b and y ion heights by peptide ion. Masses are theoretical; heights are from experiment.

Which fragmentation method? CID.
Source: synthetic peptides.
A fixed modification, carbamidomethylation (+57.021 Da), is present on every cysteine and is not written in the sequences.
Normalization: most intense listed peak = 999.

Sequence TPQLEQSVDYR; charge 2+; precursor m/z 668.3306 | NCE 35
(199.1077 19) b2
(320.1585 16) y5 2+
(327.1663 47) b3
(338.1823 999) y2
(384.1878 6) y6 2+
(440.2504 154) b4
(448.7090 8) y7 2+
(453.2092 231) y3
(505.2511 8) y8 2+
(552.2776 146) y4
(569.2804 396) y9 2+
(569.2930 396) b5
(617.8068 515) y10 2+
(639.3097 328) y5
(697.3515 108) b6
(767.3682 373) y6
(784.3835 51) b7
(883.4520 63) b8
(896.4108 629) y7
(998.4789 894) b9
(1009.4949 386) y8
(1137.5535 149) y9
(1161.5422 24) b10
(1234.6062 2) y10

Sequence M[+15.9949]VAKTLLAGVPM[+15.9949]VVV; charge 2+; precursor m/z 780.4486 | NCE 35
(247.1111 5) b2
(316.2231 11) y3
(318.1482 11) b3
(387.2331 1) b7 2+
(446.2432 7) b4
(451.2624 1) b9 2+
(463.2585 3) y4
(547.2908 4) b5
(549.3230 3) b11 2+
(560.3112 722) y5
(622.8407 41) b12 2+
(657.3967 5) y13 2+
(659.3796 38) y6
(660.3749 41) b6
(672.3749 201) b13 2+
(716.4011 95) y7
(721.9091 309) b14 2+
(773.4590 18) b7
(787.4382 8) y8
(844.4961 184) b8
(900.5223 33) y9
(901.5176 54) b9
(1000.5859 999) b10
(1013.6064 6) y10
(1097.6387 5) b11
(1114.6541 12) y11
(1242.7490 8) y12
(1244.6741 9) b12
(1313.7861 9) y13
(1343.7426 8) b13
(1442.8109 1) b14

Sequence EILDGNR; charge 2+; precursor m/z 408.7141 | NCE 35
(175.1190 376) y1
(231.1088 24) y4 2+
(243.1339 147) b2
(287.6508 999) y5 2+
(289.1619 44) y2
(344.1928 52) y6 2+
(346.1833 654) y3
(356.2180 63) b3
(461.2103 905) y4
(528.2664 8) b5
(574.2944 457) y5
(642.3093 17) b6
(687.3784 192) y6

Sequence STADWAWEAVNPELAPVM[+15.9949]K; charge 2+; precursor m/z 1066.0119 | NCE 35
(375.1510 36) b4
(393.2166 55) y3
(490.2694 706) y4
(557.3022 45) y10 2+
(561.2303 379) b5
(561.3065 379) y5
(632.2675 113) b6
(657.3421 85) y12 2+
(674.3906 166) y6
(750.3818 173) y13 2+
(803.4332 200) y7
(818.3468 249) b7
(900.4859 999) y8
(936.4535 112) y16 2+
(947.3893 194) b8
(971.9720 191) y17 2+
(1014.5289 952) y9
(1018.4265 268) b9
(1022.4958 343) y18 2+
(1113.5973 371) y10
(1117.4949 404) b10
(1184.6344 443) y11
(1231.5378 395) b11
(1313.6770 291) y12
(1328.5906 125) b12
(1457.6332 74) b13
(1499.7562 451) y13
(1570.7173 310) b14
(1570.7933 310) y14
(1641.7544 518) b15
(1738.8071 3) b16
(1756.8727 12) y15
(1837.8755 71) b17
(1871.8997 10) y16
(1942.9368 5) y17
(1984.9109 72) b18

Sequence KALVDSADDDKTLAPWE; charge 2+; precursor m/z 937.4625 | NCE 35
(313.2234 10) b3
(334.1397 42) y2
(412.2918 34) b4
(431.1925 399) y3
(458.2245 5) b9 2+
(480.2453 9) y8 2+
(502.2296 88) y4
(527.3188 83) b5
(579.7855 8) b11 2+
(595.2722 7) y10 2+
(614.3508 23) b6
(615.3137 17) y5
(630.3093 5) b12 2+
(674.3068 11) y12 2+
(685.3879 47) b7
(686.8514 28) b13 2+
(716.3614 18) y6
(722.3699 33) b14 2+
(731.8203 22) y13 2+
(770.8963 54) b15 2+
(781.3545 35) y14 2+
(800.4149 101) b8
(844.4564 91) y7
(863.9360 368) b16 2+
(873.4150 85) y16 2+
(915.4418 193) b9
(959.4833 85) y8
(1030.4688 103) b10
(1074.5103 73) y9
(1158.5637 46) b11
(1189.5371 51) y10
(1259.6113 28) b12
(1260.5742 38) y11
(1347.6063 129) y12
(1372.6954 193) b13
(1443.7325 999) b14
(1462.6333 73) y13
(1540.7853 4) b15
(1561.7017 25) y14
(1674.7858 12) y15
(1726.8646 2) b16
(1745.8229 19) y16

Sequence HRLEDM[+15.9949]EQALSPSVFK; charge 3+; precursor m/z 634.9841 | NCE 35
(197.1284 19) y3 2+
(204.1293 12) b3 2+
(289.1708 23) y5 2+
(294.1673 359) b2
(294.1812 359) y2
(326.1641 75) b5 2+
(389.2289 73) y7 2+
(393.2496 54) y3
(399.6818 40) b6 2+
(407.2514 265) b3
(464.2031 170) b7 2+
(528.2324 857) b8 2+
(536.2939 183) b4
(553.2980 110) y10 2+
(563.7509 999) b9 2+
(577.3344 305) y5
(620.2930 483) b10 2+
(626.8157 654) y11 2+
(651.3209 140) b5
(664.3665 602) y6
(684.3292 45) y12 2+
(712.3354 27) b12 2+
(755.8514 23) b13 2+
(777.4505 419) y7
(798.3563 133) b6
(805.3856 143) b14 2+
(805.3925 143) y14 2+
(848.4876 410) y8
(878.9198 123) b15 2+
(883.4431 34) y15 2+
(927.3989 54) b7
(976.5462 110) y9
(1055.4575 34) b8
(1105.5887 52) y10
(1126.4946 39) b9
(1239.5786 2) b10
(1252.6241 3) y11
(1326.6107 7) b11
(1367.6511 14) y12

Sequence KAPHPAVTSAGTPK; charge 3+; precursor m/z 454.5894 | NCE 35
(147.1128 4) y1
(173.1103 3) y3 2+
(200.1394 20) b2
(201.6210 15) y4 2+
(217.6292 26) b4 2+
(237.1396 5) y5 2+
(244.1656 131) y2
(266.1555 62) b5 2+
(280.6556 26) y6 2+
(297.1921 2) b3
(301.6741 597) b6 2+
(331.1794 51) y7 2+
(345.2133 24) y3
(351.2083 396) b7 2+
(380.7136 21) y8 2+
(402.2347 227) y4
(416.2322 21) y9 2+
(434.2510 957) b4
(445.2481 96) b9 2+
(464.7585 999) y10 2+
(473.2718 169) y5
(480.7667 48) b10 2+
(509.2774 35) b11 2+
(531.3038 5) b5
(533.2880 163) y11 2+
(560.3038 455) y6
(581.8144 419) y12 2+
(602.3409 54) b6
(608.3276 70) b13 2+
(617.3329 309) y13 2+
(661.3515 561) y7
(701.4093 62) b7
(760.4199 652) y8
(802.4570 12) b8
(831.4570 58) y9
(889.4890 1) b9
(928.5098 92) y10
(1017.5476 4) b11
(1065.5687 4) y11
(1118.5953 2) b12

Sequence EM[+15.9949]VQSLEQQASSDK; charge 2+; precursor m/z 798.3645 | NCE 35
(262.1397 31) y2
(277.0853 42) b2
(349.1718 134) y3
(376.1537 50) b3
(382.1827 6) y7 2+
(436.2038 347) y4
(503.2460 3) y9 2+
(504.2122 71) b4
(507.2409 280) y5
(591.2443 37) b5
(610.7913 118) y11 2+
(635.2995 269) y6
(660.3255 182) y12 2+
(704.3284 95) b6
(733.8432 46) y13 2+
(763.3581 561) y7
(833.3710 81) b7
(892.4007 999) y8
(961.4295 52) b8
(1005.4847 297) y9
(1089.4882 70) b9
(1092.5167 936) y10
(1160.5253 132) b10
(1220.5753 250) y11
(1247.5573 73) b11
(1319.6438 183) y12
(1334.5892 31) b12
(1449.6162 32) b13
(1466.6792 1) y13

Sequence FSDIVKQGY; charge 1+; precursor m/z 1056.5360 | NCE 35
(350.1347 288) b3
(367.1612 84) y3
(463.2187 313) b4
(495.2562 851) y4
(562.2871 665) b5
(594.3246 220) y5
(690.3821 159) b6
(707.4086 219) y6
(818.4407 999) b7
(822.4356 74) y7
(875.4622 195) b8
(909.4677 23) y8

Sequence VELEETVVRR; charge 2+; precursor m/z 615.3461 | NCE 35
(175.1190 55) y1
(229.1183 184) b2
(315.7059 117) y5 2+
(331.2201 12) y2
(342.2024 77) b3
(380.2272 323) y6 2+
(430.2885 44) y3
(444.7485 42) y7 2+
(471.2449 32) b4
(501.2906 999) y8 2+
(528.2902 16) b9 2+
(529.3569 41) y4
(565.8118 107) y9 2+
(600.2875 41) b5
(630.4045 121) y5
(701.3352 13) b6
(759.4471 50) y6
(800.4036 17) b7
(888.4897 33) y7
(899.4720 18) b8
(1001.5738 35) y8
(1055.5731 372) b9
(1130.6165 2) y9